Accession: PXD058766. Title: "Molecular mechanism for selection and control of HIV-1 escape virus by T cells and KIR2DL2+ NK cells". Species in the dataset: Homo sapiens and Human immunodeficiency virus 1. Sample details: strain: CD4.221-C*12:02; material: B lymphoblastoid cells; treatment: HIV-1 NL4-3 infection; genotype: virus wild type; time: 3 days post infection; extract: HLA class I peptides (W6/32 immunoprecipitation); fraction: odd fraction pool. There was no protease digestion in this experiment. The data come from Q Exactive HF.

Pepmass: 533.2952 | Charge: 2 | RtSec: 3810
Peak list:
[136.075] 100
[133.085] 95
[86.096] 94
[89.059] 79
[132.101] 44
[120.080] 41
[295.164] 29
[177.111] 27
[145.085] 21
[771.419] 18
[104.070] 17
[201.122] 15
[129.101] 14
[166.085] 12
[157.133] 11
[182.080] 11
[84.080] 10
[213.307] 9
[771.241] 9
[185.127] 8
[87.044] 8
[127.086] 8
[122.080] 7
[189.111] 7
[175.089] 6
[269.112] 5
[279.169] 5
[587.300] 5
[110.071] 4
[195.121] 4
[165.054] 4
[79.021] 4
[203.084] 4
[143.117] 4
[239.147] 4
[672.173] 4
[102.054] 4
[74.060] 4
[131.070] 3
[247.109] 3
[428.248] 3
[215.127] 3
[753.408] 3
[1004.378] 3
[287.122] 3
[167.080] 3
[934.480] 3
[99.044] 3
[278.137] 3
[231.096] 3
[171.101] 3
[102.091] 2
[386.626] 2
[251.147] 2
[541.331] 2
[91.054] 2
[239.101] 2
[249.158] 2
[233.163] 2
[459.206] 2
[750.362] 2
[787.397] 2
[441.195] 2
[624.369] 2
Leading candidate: LAKDLTEYL (confidence 99%)
PTMs: none; Theoretical neutral mass: 1064.5754 Da; Precursor mass error: +0.4 ppm; Matched intensity: 41%; Bonds covered: 5 of 8; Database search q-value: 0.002; Measured neutral mass: 1064.576 Da; Order taken from the database: L1-A2, K3-D4, T6-E7
Identified fragments: 136.075 -> Imm-Y | 86.096 -> Imm-L/I | 132.101 -> y(1) | 295.164 -> y(2) | 771.419 -> b(7) | 157.133 -> a(2) | 84.080 -> Imm-K-NH3 | 185.127 -> b(2) | 102.054 -> Imm-E | 74.060 -> Imm-T | 428.248 -> b(4) | 753.408 -> b(7)-H2O | 934.480 -> b(8) | 541.331 -> b(5) | 459.206 -> internal DLTE | 624.369 -> b(6)-H2O